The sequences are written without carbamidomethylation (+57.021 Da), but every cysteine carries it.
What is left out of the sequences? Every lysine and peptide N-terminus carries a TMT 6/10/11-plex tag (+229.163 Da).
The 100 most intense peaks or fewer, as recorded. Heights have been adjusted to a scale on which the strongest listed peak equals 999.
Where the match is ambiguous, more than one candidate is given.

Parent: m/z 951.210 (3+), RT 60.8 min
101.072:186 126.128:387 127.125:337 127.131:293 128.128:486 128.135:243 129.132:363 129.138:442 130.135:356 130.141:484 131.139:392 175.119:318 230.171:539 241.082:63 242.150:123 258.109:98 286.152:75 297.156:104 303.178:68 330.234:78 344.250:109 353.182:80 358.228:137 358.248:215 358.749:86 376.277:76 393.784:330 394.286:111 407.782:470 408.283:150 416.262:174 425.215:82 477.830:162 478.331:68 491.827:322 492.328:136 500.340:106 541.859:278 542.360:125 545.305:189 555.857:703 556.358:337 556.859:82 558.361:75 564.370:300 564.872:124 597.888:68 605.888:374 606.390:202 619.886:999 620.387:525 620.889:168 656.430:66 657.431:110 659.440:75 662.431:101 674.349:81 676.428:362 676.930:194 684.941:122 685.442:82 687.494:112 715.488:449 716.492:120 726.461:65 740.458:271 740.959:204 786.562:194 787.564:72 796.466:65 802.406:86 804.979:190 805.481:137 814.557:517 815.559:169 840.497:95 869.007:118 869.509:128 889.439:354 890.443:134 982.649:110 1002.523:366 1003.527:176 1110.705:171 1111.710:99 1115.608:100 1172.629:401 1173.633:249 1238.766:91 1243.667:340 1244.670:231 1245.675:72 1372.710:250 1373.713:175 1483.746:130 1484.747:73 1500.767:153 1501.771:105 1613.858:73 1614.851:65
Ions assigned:
- 175.119: y_1
- 303.178: y_2
- 416.262: y_3
- 545.305: y_4
- 674.349: y_5
- 802.406: y_6
- 889.439: y_7
- 1002.523: y_8
- 1115.608: y_9
- 1172.629: y_10
- 1243.667: y_11
- 1372.710: y_12
- 1500.767: y_13
- 1613.858: y_14
- 358.228: b_1
- 715.488: b_2
- 358.248: b_2²⁺
- 814.557: b_3
- 407.782: b_3²⁺
- 982.649: b_5
- 491.827: b_5²⁺
- 1110.705: b_6
- 555.857: b_6²⁺
- 1238.766: b_7
- 619.886: b_7²⁺
- 676.428: b_8²⁺
- 740.458: b_9²⁺
- 804.979: b_10²⁺
- 840.497: b_11²⁺
- 869.007: b_12²⁺
- 286.152: y_2-NH3
- 1483.746: y_13-NH3
- 796.466: b_10-NH3²⁺
- 330.234: a_1
- 687.494: a_2
- 786.562: a_3
- 242.150: int. QL
- 258.109: int. QE
- 297.156: int. PAQ
- 425.215: int. PAQQ
- 101.072: Imm-Q
- 230.171: intact tag
- 126.128: reporter
- 127.125: reporter
- 127.131: reporter
- 128.128: reporter
- 128.135: reporter
- 129.132: reporter
- 129.138: reporter
- 130.135: reporter
- 130.141: reporter
- 131.139: reporter
- 358.749: b_2²⁺+i
- 408.283: b_3²⁺+i
- 492.328: b_5²⁺+i
- 556.358: b_6²⁺+i
- 556.859: b_6²⁺+2i
- 620.387: b_7²⁺+i
- 620.889: b_7²⁺+2i
- 676.930: b_8²⁺+i
- 716.492: b_2+i
- 740.959: b_9²⁺+i
- 787.564: a_3+i
- 805.481: b_10²⁺+i
- 815.559: b_3+i
- 869.509: b_12²⁺+i
- 890.443: y_7+i
- 1003.527: y_8+i
- 1111.710: b_6+i
- 1173.633: y_10+i
- 1244.670: y_11+i
- 1245.675: y_11+2i
- 1373.713: y_12+i
- 1484.747: y_13-NH3+i
- 1501.771: y_13+i
- 1614.851: y_14+i
Putative peptide: QKVPAQQLQEAGILSQEELQR (99%)
Molecular formula: C118[13C]8H213N33[15N]2O39 | Species: Mus musculus | Observed mass: 2850.608 Da | Order not fixed by the main ion series: P4-A5

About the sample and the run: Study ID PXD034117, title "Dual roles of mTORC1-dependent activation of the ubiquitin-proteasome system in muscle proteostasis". The sample derives from Mus musculus. The sample: material: skeletal muscle. Proteins were subjected to digestion with trypsin. Spectrometer: Q Exactive HF.